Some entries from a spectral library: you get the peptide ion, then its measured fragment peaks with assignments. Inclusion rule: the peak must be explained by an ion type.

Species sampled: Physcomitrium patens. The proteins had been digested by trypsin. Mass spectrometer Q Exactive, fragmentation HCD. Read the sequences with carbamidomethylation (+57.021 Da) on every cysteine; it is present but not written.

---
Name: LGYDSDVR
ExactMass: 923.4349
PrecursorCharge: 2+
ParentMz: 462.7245
mzs: [136.076, 143.118, 171.113, 175.119, 274.187, 476.247, 591.269, 754.335, 811.365]
intensities: [100, 35, 26, 49, 82, 29, 35, 25, 91]
ann: ["immonium Y", "a2", "b2", "y1", "y2", "y4", "y5", "y6", "y7"]
Reliability: 99%

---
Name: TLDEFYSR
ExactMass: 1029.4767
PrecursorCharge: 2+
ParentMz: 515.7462
mzs: [120.081, 136.076, 158.092, 175.119, 187.144, 201.123, 215.139, 217.082, 229.118, 245.077, 262.151, 392.143, 408.187, 425.213, 572.280, 701.326, 816.353]
intensities: [6, 6, 2, 15, 100, 7, 15, 10, 4, 5, 4, 4, 3, 5, 11, 16, 56]
ann: ["immonium F", "immonium Y", "y1-17", "y1", "a2", "int LD-28", "b2", "int DE-28", "int LD", "int DE", "y2", "int DEF", "y3-17", "y3", "y4", "y5", "y6"]
Reliability: 99%

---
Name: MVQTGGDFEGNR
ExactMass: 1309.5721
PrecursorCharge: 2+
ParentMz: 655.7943
mzs: [101.071, 104.053, 175.120, 203.121, 231.116, 346.180, 475.223, 531.734, 622.290, 851.364, 952.407, 1080.463]
intensities: [68, 26, 24, 100, 27, 31, 24, 36, 29, 83, 75, 43]
ann: ["immonium Q", "immonium M", "y1", "a2", "b2", "y3", "y4", "y10-18^2", "y5", "y8", "y9", "y10"]
Reliability: 99%

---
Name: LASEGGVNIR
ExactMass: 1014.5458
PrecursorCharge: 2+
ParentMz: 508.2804
mzs: [102.055, 131.081, 141.066, 157.133, 159.076, 175.118, 185.128, 189.087, 199.071, 217.082, 228.134, 254.149, 256.092, 272.160, 274.104, 288.203, 383.194, 385.220, 402.246, 407.211, 416.221, 442.731, 499.269, 501.310, 558.337, 615.358, 726.387, 744.400, 813.417, 831.434, 884.459, 902.470]
intensities: [4, 2, 3, 74, 7, 12, 52, 20, 8, 22, 3, 7, 4, 9, 3, 2, 2, 3, 9, 6, 3, 6, 4, 3, 15, 86, 4, 23, 5, 100, 3, 31]
ann: ["immonium E", "int AS-28", "int AS-18", "a2", "int AS", "y1", "b2", "int SE-28", "int SE-18", "int SE", "int NI", "b3-18", "int SEG-18", "b3", "int SEG", "y2", "b4-18", "y3-17", "y3", "y8-18^2", "y8^2", "y9-18^2", "parent-18^2", "y4", "y5", "y6", "y7-18", "y7", "y8-18", "y8", "y9-18", "y9"]
Reliability: 99%